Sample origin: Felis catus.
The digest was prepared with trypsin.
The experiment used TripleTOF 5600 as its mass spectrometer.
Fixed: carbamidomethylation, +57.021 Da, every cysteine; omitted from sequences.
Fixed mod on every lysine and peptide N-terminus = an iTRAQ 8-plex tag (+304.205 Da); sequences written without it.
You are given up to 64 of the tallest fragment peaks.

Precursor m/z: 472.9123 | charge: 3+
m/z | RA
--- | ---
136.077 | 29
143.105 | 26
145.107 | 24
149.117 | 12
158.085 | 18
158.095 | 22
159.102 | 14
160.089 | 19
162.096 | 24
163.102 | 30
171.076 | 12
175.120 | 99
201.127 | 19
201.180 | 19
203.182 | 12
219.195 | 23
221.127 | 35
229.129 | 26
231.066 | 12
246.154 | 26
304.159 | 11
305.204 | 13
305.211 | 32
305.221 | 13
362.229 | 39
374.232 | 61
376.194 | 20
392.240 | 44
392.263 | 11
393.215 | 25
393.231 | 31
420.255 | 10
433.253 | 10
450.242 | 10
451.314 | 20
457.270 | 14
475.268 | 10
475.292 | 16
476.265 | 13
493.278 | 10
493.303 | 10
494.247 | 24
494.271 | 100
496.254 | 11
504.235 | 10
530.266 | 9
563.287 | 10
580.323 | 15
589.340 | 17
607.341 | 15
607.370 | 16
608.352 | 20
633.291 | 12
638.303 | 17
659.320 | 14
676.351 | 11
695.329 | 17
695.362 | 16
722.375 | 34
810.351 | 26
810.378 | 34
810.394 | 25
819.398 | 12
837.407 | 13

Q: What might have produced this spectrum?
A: STSDDLTFAR, probability 0.99

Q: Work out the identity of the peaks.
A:
| m/z | ion |
|---|---|
| 494.271 | y4 |
| 175.120 | y1 |
| 392.240 | b1 |
| 722.375 | y6 |
| 810.378 | b5 |
| 305.211 | tag ion |
| 393.231 | y3 |
| 246.154 | y2 |
| 229.129 | y2-NH3 |
| 158.095 | y1-NH3 |
| 376.194 | y3-NH3 |
| 589.340 | y5-H2O |
| 695.362 | b4 |
| 580.323 | b3 |
| 476.265 | y4-H2O |
| 837.407 | y7 |
| 819.398 | y7-H2O |
| 504.235 | y9-H2O^2 |